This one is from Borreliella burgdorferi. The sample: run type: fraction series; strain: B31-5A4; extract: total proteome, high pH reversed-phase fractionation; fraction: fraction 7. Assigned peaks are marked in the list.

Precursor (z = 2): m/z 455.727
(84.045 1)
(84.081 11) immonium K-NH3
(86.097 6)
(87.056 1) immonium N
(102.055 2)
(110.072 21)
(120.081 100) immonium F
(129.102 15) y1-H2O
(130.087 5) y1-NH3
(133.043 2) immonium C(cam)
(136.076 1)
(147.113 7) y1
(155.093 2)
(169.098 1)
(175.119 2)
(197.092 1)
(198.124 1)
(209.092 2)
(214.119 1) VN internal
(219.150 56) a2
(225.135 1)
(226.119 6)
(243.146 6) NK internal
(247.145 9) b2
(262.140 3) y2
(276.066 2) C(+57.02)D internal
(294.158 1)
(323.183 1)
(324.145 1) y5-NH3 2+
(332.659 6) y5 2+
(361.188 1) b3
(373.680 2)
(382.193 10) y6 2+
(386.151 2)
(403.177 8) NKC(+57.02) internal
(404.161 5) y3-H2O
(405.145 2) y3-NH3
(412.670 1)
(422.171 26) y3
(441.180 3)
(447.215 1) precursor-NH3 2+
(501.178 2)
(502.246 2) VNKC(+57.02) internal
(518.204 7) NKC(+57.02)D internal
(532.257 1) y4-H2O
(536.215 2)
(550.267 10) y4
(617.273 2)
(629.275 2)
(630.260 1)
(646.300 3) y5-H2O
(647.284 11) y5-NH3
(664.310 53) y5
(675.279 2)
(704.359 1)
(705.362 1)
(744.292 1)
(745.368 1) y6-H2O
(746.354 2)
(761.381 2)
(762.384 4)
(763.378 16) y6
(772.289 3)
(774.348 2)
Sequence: FVNKC(+57.02)DK
ID confidence: 0.99
Modified residues: carbamidomethylation on C5
Formula: C39H63N11O12S
Monoisotopic mass: 909.4378 Da
Matched intensity: 82%
Cleavages seen: 6 of 6